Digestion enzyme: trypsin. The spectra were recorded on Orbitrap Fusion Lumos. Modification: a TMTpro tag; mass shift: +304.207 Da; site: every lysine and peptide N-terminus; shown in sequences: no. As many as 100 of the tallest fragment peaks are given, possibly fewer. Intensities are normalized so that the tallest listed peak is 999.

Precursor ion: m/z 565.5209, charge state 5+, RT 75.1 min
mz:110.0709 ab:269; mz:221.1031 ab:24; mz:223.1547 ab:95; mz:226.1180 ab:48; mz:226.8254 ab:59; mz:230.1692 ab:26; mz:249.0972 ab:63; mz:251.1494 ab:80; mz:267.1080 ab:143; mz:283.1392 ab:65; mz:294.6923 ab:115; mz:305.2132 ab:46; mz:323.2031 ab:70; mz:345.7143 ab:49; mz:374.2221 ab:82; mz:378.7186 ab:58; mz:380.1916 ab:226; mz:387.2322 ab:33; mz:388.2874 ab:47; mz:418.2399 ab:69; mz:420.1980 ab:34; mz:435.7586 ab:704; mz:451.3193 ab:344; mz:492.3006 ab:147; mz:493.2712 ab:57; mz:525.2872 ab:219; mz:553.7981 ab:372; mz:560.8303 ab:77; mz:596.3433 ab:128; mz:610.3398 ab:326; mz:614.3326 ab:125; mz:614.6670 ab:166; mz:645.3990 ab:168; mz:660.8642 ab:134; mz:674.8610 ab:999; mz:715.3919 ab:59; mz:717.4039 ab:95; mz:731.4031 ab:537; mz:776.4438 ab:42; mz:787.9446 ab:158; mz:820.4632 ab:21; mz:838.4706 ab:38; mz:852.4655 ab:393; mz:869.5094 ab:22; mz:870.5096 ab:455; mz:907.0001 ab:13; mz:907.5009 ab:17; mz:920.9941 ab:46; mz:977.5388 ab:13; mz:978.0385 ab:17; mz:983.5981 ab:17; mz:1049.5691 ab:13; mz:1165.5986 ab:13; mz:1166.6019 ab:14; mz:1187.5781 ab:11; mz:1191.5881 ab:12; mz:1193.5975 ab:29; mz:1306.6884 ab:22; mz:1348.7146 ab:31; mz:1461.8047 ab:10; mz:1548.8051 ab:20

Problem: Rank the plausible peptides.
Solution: AGTRFPDGLELIEHIPQGHK
Est. probability: 99%

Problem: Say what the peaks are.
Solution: y1 at 451.3193, y2++ at 294.6923, y3 at 645.3990, y3++ at 323.2031, y4++ at 387.2322, y5 at 870.5096, y5++ at 435.7586, y6 at 983.5981, y6++ at 492.3006, y7++ at 560.8303, y7+++ at 374.2221, b4++ at 345.7143, b7 at 1049.5691, b7++ at 525.2872, b8++ at 553.7981, b9++ at 610.3398, b10 at 1348.7146, b10++ at 674.8610, b11 at 1461.8047, b11++ at 731.4031, b12++ at 787.9446, b13++ at 852.4655, b14++ at 920.9941, b14+++ at 614.3326, b15++ at 977.5388, y4-NH3++ at 378.7186, b5-NH3 at 820.4632, internal HI-CO at 223.1547, internal PQ at 226.1180, internal EH-H2O at 249.0972, internal HI at 251.1494, internal EH at 267.1080, internal PQG at 283.1392, internal IEH at 380.1916, internal PQGH at 420.1980, imm(H) at 110.0709, intact tag at 305.2132, b14+++ iso1 at 614.6670, b15++ iso1 at 978.0385

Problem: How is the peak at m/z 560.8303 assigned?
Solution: You are looking at y7++ at m/z 560.8303, which corresponds to the last 7 residues (HIPQGHK), charge 2+.

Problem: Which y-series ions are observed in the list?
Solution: y1, y2, y3, y4, y5, y6 and y7.

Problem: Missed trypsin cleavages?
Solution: Missed cleavage count: 1; located after R4.